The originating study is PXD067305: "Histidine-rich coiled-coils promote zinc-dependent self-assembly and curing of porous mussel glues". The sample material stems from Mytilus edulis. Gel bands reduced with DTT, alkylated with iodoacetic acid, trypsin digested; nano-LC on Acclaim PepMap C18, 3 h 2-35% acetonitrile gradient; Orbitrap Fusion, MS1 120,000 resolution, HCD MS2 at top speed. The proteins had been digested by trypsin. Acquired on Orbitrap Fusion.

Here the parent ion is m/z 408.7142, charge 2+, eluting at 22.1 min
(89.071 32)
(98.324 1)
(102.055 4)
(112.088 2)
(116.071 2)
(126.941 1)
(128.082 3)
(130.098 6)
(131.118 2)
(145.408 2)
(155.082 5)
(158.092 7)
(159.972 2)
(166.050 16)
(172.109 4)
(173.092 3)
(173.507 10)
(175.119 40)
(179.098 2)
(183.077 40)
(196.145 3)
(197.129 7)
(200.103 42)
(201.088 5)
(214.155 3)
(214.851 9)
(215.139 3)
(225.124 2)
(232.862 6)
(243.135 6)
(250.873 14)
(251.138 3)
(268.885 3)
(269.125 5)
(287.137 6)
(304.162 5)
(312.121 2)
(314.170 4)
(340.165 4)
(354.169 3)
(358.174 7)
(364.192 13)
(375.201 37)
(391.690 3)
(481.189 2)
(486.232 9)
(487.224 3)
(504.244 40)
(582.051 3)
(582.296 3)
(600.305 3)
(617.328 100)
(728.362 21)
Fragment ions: 175.119 y1 +R, 304.162 y2 +E, 375.201 y3 +A, 504.244 y4 +E, 617.328 y5 +L, 200.103 b2 +AQ, 158.092 y1-NH3, 287.137 y2-NH3, 358.174 y3-NH3, 486.232 y4-H2O, 600.305 y5-NH3, 728.362 y6-NH3, 364.192 y6-H2O^2+, 183.077 b2-NH3, 172.109 a2, 173.092 int EA-CO, 201.088 int EA, 215.139 int LE-CO, 225.124 int LE-H2O, 243.135 int LE, 314.170 int LEA, 102.055 immonium E, 112.088 immonium R-NH3
Ranking:
#1 AQLEAER, 95%
Modifications: none
Elemental formula: C33H57N11O13
Calculated monoisotopic mass: 815.4137 Da
Mass error: +0.1 ppm
Bond coverage: 5 of 6
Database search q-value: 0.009
From protein: Paramyosin (MEDL_24660, A0A8S3RM96)
Precursor neutral mass: 815.414 Da
Residues whose order the peaks leave open: A1-Q2